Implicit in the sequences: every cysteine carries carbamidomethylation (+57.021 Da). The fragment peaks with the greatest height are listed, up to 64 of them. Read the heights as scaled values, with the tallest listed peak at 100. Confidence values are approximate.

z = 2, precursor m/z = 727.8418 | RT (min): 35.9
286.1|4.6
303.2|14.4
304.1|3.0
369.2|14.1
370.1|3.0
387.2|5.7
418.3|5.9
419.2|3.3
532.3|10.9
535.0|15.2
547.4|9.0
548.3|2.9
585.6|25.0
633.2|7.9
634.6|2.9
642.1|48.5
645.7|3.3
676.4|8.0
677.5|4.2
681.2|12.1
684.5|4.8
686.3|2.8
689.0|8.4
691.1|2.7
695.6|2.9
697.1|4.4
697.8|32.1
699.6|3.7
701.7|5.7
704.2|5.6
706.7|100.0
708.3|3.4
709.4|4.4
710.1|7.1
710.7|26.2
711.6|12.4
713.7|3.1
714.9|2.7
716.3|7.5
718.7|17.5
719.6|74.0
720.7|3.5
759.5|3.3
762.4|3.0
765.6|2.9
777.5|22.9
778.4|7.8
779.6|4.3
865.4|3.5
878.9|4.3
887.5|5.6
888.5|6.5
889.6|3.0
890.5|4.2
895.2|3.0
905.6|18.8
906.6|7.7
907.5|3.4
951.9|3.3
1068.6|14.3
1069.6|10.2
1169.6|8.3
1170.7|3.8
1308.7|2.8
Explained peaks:
303.2 y2 +RK
418.3 y3 +D
547.4 y4 +E
676.4 y5 +E
777.5 y6 +T
905.6 y7 +Q
1068.6 y8 +Y
535.0 y8^2
1169.6 y9 +T
585.6 y9^2
642.1 y10^2 +L
387.2 b3 +(+43.01)-ELT
1308.7 b10
759.5 y6-H2O
887.5 y7-H2O
888.5 y7-NH3
369.2 b3-H2O
532.3 b4-H2O
762.4 b6-NH3
890.5 b7-H2O
718.7 precursor-H2O^2
370.1 b3-H2O+i
548.3 y4+i
677.5 y5+i
778.4 y6+i
889.6 y7-NH3+i
906.6 y7+i
1069.6 y8+i
1170.7 y9+i
Best match: (+43.01)-ELTYQTEEDRK
P(correct): 0.90
Modifications: carbamylation on the N-terminus
Elemental formula: C60H95N17O25
Error: +0.4 ppm
Explained intensity: 45%
Residues whose order the peaks leave open: none

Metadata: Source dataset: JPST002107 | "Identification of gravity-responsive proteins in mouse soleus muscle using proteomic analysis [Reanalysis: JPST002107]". The sample originates from Mus musculus. Conditions of this sample: strain: C57BL/6J; material: soleus muscle; treatment: hypergravity. Protease for the digest: trypsin. The instrument used was LTQ Orbitrap Elite. Fragments were measured at unit resolution, so match them within 0.5 m/z.